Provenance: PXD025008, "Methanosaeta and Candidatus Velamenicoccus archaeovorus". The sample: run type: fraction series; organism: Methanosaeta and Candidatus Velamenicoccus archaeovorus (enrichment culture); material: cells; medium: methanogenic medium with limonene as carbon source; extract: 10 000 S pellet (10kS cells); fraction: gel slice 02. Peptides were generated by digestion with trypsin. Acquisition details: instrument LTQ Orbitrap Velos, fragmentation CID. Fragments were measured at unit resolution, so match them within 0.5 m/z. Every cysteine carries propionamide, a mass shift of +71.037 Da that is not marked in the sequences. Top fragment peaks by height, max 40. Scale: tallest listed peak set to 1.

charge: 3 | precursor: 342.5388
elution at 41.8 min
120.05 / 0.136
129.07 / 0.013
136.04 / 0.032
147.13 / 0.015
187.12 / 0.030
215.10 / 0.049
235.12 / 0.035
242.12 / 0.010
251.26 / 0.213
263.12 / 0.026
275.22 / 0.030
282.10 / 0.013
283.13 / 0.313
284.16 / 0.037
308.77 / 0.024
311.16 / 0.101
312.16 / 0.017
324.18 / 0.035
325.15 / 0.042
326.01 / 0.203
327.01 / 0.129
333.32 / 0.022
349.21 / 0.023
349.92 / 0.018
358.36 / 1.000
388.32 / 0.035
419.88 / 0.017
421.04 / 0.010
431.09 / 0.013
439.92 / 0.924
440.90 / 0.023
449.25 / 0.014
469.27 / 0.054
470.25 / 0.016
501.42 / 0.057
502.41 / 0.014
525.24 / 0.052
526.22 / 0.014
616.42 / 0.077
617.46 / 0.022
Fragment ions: {"275.22": "y(2) +KK", "388.32": "y(3) +I", "501.42": "y(4) +L", "251.26": "y(4)^2+", "616.42": "y(5) +D", "308.77": "y(5)^2+", "358.36": "y(6)^2+ +V", "439.92": "y(7)^2+ +Y", "311.16": "b(2) +FY", "525.24": "b(4) +VD", "263.12": "b(4)^2+", "283.13": "a(2)", "120.05": "imm F", "136.04": "imm Y", "502.41": "y(4) iso1", "526.22": "b(4) iso1", "617.46": "y(5) iso1"}
Likeliest peptide: FYVDLIKK
Estimated confidence: confident, 99%
Chemical formula: C51H80N10O12; Theoretical neutral mass: 1024.5957 Da; Mass error: -1.1 ppm; Bonds covered: 6 of 7; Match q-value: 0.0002; Residues whose order the peaks leave open: none